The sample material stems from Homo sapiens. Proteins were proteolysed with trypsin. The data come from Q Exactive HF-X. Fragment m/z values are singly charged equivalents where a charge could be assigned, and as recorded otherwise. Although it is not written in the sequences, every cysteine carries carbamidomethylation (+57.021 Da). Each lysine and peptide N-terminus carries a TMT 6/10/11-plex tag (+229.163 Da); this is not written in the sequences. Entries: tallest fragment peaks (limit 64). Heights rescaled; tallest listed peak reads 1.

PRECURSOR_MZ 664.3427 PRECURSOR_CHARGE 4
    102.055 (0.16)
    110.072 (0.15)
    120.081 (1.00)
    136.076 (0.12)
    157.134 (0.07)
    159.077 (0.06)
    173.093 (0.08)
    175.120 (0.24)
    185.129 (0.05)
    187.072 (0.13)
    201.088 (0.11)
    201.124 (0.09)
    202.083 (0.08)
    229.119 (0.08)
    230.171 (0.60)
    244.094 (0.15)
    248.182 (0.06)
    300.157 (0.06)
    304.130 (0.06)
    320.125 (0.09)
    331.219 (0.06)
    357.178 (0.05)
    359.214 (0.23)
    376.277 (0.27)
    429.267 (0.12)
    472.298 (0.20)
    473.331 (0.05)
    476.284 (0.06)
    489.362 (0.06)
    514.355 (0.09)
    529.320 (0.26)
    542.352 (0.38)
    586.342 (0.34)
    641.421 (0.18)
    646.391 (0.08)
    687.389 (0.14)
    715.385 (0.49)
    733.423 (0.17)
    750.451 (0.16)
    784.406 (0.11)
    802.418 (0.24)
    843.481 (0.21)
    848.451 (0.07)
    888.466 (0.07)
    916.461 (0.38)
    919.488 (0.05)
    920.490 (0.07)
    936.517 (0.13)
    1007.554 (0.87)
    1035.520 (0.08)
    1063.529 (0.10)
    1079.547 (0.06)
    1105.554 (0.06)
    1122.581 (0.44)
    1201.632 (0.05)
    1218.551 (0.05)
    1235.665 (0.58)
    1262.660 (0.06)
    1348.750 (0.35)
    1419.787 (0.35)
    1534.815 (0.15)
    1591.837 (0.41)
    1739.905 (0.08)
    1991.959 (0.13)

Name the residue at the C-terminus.
Arginine (R)

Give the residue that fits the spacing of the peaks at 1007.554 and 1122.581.
Measured gap 115.027 versus residue mass 115.027: a match to aspartate (D).

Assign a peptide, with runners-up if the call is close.
ELGGESNFGDALLDAGESMKR - 99%

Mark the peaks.
mz,ion
102.06,immonium E
120.08,immonium F
157.13,int. AL-CO
159.08,int. GE-CO
175.12,y1+
185.13,int. AL
187.07,int. GE
201.12,int. LD-CO
202.08,int. SN
229.12,int. LD
230.17,cleaved tag
244.09,int. GGE
300.16,int. DAL
320.13,int. FGD
331.22,a1+
357.18,int. LGGE
359.21,b1+
472.30,b2+
529.32,b3+
586.34,b4+
646.39,y3-NH3+
687.39,a5+
715.39,b5+
733.42,y4-NH3+
750.45,y4+
784.41,b6-H2O+
802.42,b6+
888.47,a7+
916.46,b7+
919.49,y6-NH3+
936.52,y6+
1007.55,y7+
1063.53,b8+
1105.55,y8-NH3+
1122.58,y8+
1218.55,b10-NH3+
1235.67,y9+
1348.75,y10+
1419.79,y11+
1534.82,y12+
1591.84,y13+
1991.96,b18+

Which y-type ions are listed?
y1, y4, y6, y7, y8, y9, y10, y11, y12 and y13.